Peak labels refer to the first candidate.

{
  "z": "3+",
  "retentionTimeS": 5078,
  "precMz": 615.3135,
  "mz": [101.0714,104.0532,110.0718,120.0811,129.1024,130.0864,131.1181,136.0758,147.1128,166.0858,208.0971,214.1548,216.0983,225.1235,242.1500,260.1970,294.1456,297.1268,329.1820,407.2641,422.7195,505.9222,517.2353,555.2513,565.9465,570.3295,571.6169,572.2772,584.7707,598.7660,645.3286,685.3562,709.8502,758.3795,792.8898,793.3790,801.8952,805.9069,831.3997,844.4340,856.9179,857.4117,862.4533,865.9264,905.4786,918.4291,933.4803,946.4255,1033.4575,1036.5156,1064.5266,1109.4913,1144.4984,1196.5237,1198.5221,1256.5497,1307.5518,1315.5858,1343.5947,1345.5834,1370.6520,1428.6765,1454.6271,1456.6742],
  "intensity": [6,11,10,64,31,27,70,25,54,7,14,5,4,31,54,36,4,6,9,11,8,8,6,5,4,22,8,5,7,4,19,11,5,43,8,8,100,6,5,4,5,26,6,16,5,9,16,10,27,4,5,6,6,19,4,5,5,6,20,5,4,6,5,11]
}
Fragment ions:
m/z 147.1128: y1 +K
m/z 260.1970: y2 +L
m/z 407.2641: y3 +F
m/z 570.3295: y4 +Y
m/z 685.3562: y5 +D
m/z 645.3286: y10^2+
m/z 709.8502: y11^2+ +E
m/z 758.3795: y12^2+ +P
m/z 505.9222: y12^3+
m/z 801.8952: y13^2+ +S
m/z 865.9264: y14^2+ +Q
m/z 242.1500: b2 +LQ
m/z 329.1820: b3 +S
m/z 129.1024: y1-18
m/z 130.0864: y1-17
m/z 792.8898: y13-18^2+
m/z 793.3790: y13-17^2+
m/z 856.9179: y14-18^2+
m/z 857.4117: y14-17^2+
m/z 225.1235: b2-17
m/z 214.1548: a2
m/z 216.0983: int. QS
m/z 101.0714: Imm-Q
m/z 120.0811: Imm-F
m/z 136.0758: Imm-Y
Peptide call: LQSPEVRSFDDYFLK - very high
Mods: none | Calculated monoisotopic mass: 1842.9152 Da | Mass error: +1.9 ppm | Cleavages seen: 10 of 14 | Protein: Metabotropic glutamate receptor 1 (Grm1, P97772) | Location: 342-356 | Stretches of unproven order: V6-D10

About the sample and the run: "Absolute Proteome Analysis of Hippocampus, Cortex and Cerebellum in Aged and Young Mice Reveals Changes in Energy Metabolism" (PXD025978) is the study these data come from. This one is from Mus musculus. Proteolysis: trypsin. Fragmentation by HCD; spectra measured on Q Exactive HF.